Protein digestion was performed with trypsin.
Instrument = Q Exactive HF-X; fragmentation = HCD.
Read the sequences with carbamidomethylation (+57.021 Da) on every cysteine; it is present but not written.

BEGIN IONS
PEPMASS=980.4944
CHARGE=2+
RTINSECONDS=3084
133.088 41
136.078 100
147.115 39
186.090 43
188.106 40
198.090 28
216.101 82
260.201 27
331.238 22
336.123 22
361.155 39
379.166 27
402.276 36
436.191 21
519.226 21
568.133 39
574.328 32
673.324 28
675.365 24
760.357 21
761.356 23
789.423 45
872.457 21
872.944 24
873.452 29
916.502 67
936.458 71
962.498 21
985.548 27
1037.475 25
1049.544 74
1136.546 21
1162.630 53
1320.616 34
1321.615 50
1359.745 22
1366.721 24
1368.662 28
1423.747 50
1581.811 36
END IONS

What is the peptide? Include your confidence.
NTYGTGGFLLM[Oxidation]NTGDAAIK
Conf.: 99%

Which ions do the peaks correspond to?
136.08 (imm(Y)), 216.10 (b2), 1049.54 (y10), 936.46 (y9), 1162.63 (y11), 1423.75 (y14), 789.42 (y8), 188.11 (a2), 361.16 (b3-H2O), 147.12 (y1), 402.28 (y4), 1581.81 (y16), 574.33 (y6), 873.45 (y17(2+)+i), 198.09 (b2-H2O), 379.17 (b3), 260.20 (y2), 985.55 (y10-CH4SO), 1366.72 (y13), 872.94 (y17(2+)), 331.24 (y3), 1359.75 (y14-CH4SO), 436.19 (b4), 872.46 (y9-CH4SO), 519.23 (b5-H2O)

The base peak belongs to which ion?
The peak at m/z 136.078 is the ion imm(Y), which here means the immonium ion of tyrosine.

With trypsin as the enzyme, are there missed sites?
No.

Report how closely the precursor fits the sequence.
The theoretical m/z is 980.4777, which gives an error of +17.1 ppm.